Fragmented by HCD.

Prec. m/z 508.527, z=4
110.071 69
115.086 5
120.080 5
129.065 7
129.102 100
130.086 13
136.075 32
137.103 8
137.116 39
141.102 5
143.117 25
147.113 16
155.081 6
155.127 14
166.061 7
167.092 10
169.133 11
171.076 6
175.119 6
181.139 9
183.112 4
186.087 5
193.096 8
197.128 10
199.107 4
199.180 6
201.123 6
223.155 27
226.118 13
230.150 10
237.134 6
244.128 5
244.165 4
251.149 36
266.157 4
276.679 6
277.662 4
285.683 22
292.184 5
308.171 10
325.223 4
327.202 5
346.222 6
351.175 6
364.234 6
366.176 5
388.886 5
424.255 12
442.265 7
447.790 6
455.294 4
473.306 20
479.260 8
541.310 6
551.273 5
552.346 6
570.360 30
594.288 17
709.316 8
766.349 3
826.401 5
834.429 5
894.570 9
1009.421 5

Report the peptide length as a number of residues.
It has 18 residues.

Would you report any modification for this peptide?
Yes, this peptide has deamidation on N6.

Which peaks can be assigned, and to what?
{"y1 +K": 147.11, "y4 +PTK": 473.31, "y5 +P": 570.36, "y5^2": 285.68, "y8 +PVK": 894.57, "y8^2": 447.79, "y15^2": 834.43, "b2 +HL": 251.15, "b3 +L": 364.23, "b4 +D": 479.26, "b5 +D": 594.29, "b6 +N(deam)": 709.32, "b9 +GQD": 1009.42, "y1-H2O": 129.10, "y1-NH3": 130.09, "y4-H2O": 455.29, "y5-H2O": 552.35, "y5-H2O^2": 276.68, "b3-H2O": 346.22, "a2": 223.16, "int. PV-CO": 169.13, "int. GQ": 186.09, "int. PV": 197.13, "int. PT": 199.11, "int. TK": 230.15, "int. DK": 244.13, "int. KPV": 325.22, "int. PTK": 327.20, "int. KPPT": 424.26, "Imm-H": 110.07}

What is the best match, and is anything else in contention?
* HLLDDN(deam)GQDKPVKPPTKK: 95%

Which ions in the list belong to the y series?
y1, y4, y5, y8 and y15.

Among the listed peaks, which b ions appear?
b2, b3, b4, b5, b6 and b9.